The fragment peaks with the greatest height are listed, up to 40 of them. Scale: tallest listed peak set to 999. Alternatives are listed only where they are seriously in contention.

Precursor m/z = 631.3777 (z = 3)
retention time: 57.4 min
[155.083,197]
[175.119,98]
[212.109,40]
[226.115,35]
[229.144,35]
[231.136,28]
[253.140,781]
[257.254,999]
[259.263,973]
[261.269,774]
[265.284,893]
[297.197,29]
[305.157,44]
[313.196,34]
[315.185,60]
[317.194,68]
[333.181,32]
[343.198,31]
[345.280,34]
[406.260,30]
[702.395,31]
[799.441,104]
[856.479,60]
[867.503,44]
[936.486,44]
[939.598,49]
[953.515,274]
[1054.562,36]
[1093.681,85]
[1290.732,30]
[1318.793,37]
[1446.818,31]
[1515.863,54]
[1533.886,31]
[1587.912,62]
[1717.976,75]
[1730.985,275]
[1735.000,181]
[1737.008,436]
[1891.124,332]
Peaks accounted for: 175.119 y1 +R, 702.395 y7, 799.441 y8 +P, 953.515 y10 +PG, 1054.562 y11 +T, 406.260 b1 +[TMTpro]-T, 939.598 b3 +K[TMTpro]T, 1093.681 b5 +PG, 1318.793 b8 +PGA, 1533.886 b10 +QS, 936.486 y10-NH3, 1515.863 b10-H2O, 1587.912 b11-NH3
Sequence: [TMTpro]-TK[TMTpro]TPGPGAQSALR (probable)
Mods: a TMTpro tag on the N-terminus and a TMTpro tag on K2
Molecular formula: C70[13C]14H144N20[15N]4O24
Calculated monoisotopic mass: 1891.1136 Da
Mass error: -1.3 ppm
Bond coverage: 8 of 12
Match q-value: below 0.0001
Measured neutral mass: 1891.111 Da
Order not fixed by the main ion series: P4-G5, G7-A8, Q9-S10, A11-L12

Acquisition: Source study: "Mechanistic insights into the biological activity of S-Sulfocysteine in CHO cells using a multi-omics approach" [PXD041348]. In terms of species, the sample is from Cricetulus griseus. Recorded for this sample: run type: fraction series; strain: CHO-K1 GS; material: cells; extract: tryptic peptides, high pH reversed-phase fraction; fraction: fraction 4. The proteins had been digested by trypsin. Analysis was carried out on timsTOF Pro.